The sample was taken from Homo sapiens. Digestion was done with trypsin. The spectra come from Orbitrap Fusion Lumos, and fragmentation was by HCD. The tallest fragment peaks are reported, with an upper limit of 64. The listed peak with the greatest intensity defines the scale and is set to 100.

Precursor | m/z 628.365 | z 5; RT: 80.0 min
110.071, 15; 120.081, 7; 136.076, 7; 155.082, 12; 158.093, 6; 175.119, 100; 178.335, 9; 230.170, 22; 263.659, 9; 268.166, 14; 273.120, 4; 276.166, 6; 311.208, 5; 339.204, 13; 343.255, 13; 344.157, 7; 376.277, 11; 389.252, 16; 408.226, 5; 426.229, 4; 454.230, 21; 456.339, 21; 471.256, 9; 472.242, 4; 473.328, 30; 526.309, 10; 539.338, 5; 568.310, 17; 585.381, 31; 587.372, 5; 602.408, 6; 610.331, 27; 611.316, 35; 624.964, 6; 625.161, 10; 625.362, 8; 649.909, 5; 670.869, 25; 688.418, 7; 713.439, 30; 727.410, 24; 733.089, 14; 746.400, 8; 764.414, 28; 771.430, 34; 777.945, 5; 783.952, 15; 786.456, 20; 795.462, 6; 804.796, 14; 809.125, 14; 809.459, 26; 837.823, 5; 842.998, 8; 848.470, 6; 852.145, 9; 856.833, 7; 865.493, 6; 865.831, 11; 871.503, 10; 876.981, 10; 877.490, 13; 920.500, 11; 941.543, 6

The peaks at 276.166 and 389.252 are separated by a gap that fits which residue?
A residue mass of 113.084, that of leucine or isoleucine (L/I), matches the observed gap of 113.086.

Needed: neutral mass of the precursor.
It comes to 3136.789 Da, via (m/z − 1.00728) × 5.

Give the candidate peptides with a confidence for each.
[+229.1629]-ILEQIDK[+229.1629]SGELISLREEVTHLTR [99%]

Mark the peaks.
175.12: y(1), 276.17: y(2), 389.25: y(3), 526.31: y(4), 263.66: y(4) 2+, 670.87: y(11) 2+, 727.41: y(12) 2+, 783.95: y(13) 2+, 848.47: y(14) 2+, 876.98: y(15) 2+, 920.50: y(16) 2+, 733.09: y(17) 3+, 771.43: y(18) 3+, 809.13: y(19) 3+, 343.26: b(1), 456.34: b(2), 585.38: b(3), 713.44: b(4), 941.54: b(6), 649.91: b(7) 2+, 786.46: b(10) 2+, 843.00: b(11) 2+, 804.80: b(17) 3+, 837.82: b(18) 3+, 871.50: b(19) 3+, 158.09: y(1)-NH3, 610.33: y(5)-NH3, 777.95: b(10)-NH3 2+, 624.96: parent-NH3 5+, 110.07: H immonium, 230.17: whole tag, 625.16: parent-NH3 5+ M+1, 625.36: parent-NH3 5+ M+2, 809.46: y(19) 3+ M+1, 877.49: y(15) 2+ M+1